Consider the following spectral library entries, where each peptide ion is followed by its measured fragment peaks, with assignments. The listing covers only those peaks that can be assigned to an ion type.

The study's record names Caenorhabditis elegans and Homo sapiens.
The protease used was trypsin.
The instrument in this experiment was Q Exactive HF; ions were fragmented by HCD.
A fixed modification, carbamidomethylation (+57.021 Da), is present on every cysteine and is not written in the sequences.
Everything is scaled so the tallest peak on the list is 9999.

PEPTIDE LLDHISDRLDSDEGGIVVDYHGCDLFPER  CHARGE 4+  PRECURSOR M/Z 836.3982
1. 366.179 <2175> "internal-LDH"
2. 384.188 <3315> "y3-NH3"
3. 401.215 <3525> "y3"
4. 451.265 <1606> "a4"
5. 479.261 <1949> "b4"
6. 548.279 <1645> "y4"
7. 565.756 <4195> "y9++"
8. 647.287 <4321> "y10++"
9. 661.370 <2979> "y5"
10. 776.388 <1991> "y6"
11. 803.871 <1794> "y13++"
12. 812.382 <5745> "b15++"
13. 860.410 <1719> "y14++"
14. 868.925 <3657> "b16++"
15. 917.760 <2577> "y24+++"
16. 918.444 <3175> "b17++"
17. 936.427 <1943> "y7"
18. 955.443 <1935> "y25+++"
19. 993.448 <9999> "y8"
20. 1025.496 <1949> "b19++"
21. 1039.473 <1950> "y18++"
22. 1130.496 <2682> "y9"
23. 1293.580 <1757> "y10"
24. 1408.599 <2043> "y11"
Reliability: 0.99

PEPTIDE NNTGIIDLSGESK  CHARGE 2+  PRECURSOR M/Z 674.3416
1. 102.055 <1458> "imm. E"
2. 129.102 <7482> "y1-H2O"
3. 130.087 <3049> "y1-NH3"
4. 147.113 <6964> "y1"
5. 212.067 <5321> "b2-NH3"
6. 216.134 <1491> "y2-H2O"
7. 229.094 <9999> "b2"
8. 234.146 <5045> "y2"
9. 240.133 <1219> "internal-LSG-H2O"
10. 254.150 <951> "internal-TGI-H2O"
11. 258.144 <2554> "internal-LSG"
12. 272.163 <989> "internal-TGI"
13. 274.103 <904> "internal-SGE"
14. 302.148 <1252> "a3"
15. 312.131 <1221> "b3-H2O"
16. 313.112 <1710> "b3-NH3"
17. 330.139 <2056> "b3"
18. 370.132 <2717> "b4-NH3"
19. 420.210 <3334> "y4"
20. 483.218 <976> "b5-NH3"
21. 500.250 <2956> "b5"
22. 507.243 <4349> "y5"
23. 620.330 <4332> "y6"
24. 735.353 <5720> "y7"
25. 848.438 <8496> "y8"
26. 1018.544 <4741> "y10"
27. 1119.591 <2386> "y11"
Reliability: 0.99

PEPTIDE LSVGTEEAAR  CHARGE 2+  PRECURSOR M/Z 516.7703
1. 72.082 <4267> "imm. V"
2. 74.061 <778> "imm. T"
3. 84.045 <4121> "imm. E-H2O"
4. 86.097 <9999> "imm. L/I"
5. 102.056 <3925> "imm. E"
6. 112.087 <1252> "imm. R-NH3"
7. 158.092 <921> "y1-NH3"
8. 173.129 <1279> "a2"
9. 175.119 <6493> "y1"
10. 183.112 <618> "b2-H2O"
11. 201.123 <1528> "b2"
12. 258.145 <480> "internal-VGT"
13. 575.279 <494> "y5"
14. 733.347 <1477> "y7"
15. 832.424 <759> "y8"
Reliability: 0.85

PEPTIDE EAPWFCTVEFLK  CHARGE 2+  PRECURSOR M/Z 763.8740
1. 120.081 <9999> "imm. F"
2. 129.103 <2608> "y1-H2O"
3. 130.087 <2371> "y1-NH3"
4. 147.113 <4483> "y1"
5. 159.092 <3053> "imm. W"
6. 173.092 <3614> "a2"
7. 183.077 <1011> "b2-H2O"
8. 201.088 <1928> "b2"
9. 260.197 <2683> "y2"
10. 280.129 <1441> "b3-H2O"
11. 298.139 <512> "b3"
12. 330.166 <715> "internal-TVE"
13. 376.188 <583> "internal-VEF"
14. 391.146 <459> "internal-FCT-H2O"
15. 407.265 <2721> "y3"
16. 409.155 <553> "internal-FCT"
17. 431.209 <1750> "internal-PWF"
18. 466.207 <770> "b4-H2O"
19. 477.236 <706> "internal-TVEF"
20. 490.201 <1393> "internal-CTVE"
21. 518.297 <913> "y4-H2O"
22. 536.309 <2393> "y4"
23. 606.795 <510> "y9-NH3++"
24. 607.296 <630> "y9-NH3++ iso1"
25. 635.380 <1049> "y5"
26. 663.835 <1349> "y10++"
27. 736.427 <1828> "y6"
28. 896.457 <3864> "y7"
29. 1043.525 <6301> "y8"
30. 1229.606 <2298> "y9"
31. 1326.657 <600> "y10"
Reliability: 0.99

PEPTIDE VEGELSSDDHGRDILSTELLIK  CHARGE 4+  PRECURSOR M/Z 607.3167
1. 201.123 <9999> "a2"
2. 229.119 <4472> "b2"
3. 242.187 <513> "y2-H2O"
4. 260.197 <3259> "y2"
5. 286.141 <567> "b3"
6. 298.104 <1283> "internal-EGE-H2O"
7. 300.156 <1333> "internal-GEL"
8. 316.114 <1512> "internal-EGE"
9. 373.281 <992> "y3"
10. 431.216 <533> "internal-LSTE"
11. 486.365 <1114> "y4"
12. 604.658 <464> "y16+++"
13. 633.666 <1268> "y17+++"
14. 671.362 <950> "y18+++"
15. 679.411 <1016> "y12++"
16. 716.460 <542> "y6"
17. 747.938 <2822> "y13++"
18. 803.490 <992> "y7"
19. 805.452 <1167> "y14++"
20. 862.961 <745> "y15++"
21. 906.477 <1750> "y16++"
22. 941.491 <492> "y17-NH3++"
23. 941.985 <638> "y17-NH3++ iso1"
24. 949.996 <4816> "y17++"
25. 1006.541 <1178> "y18++"
Reliability: 0.99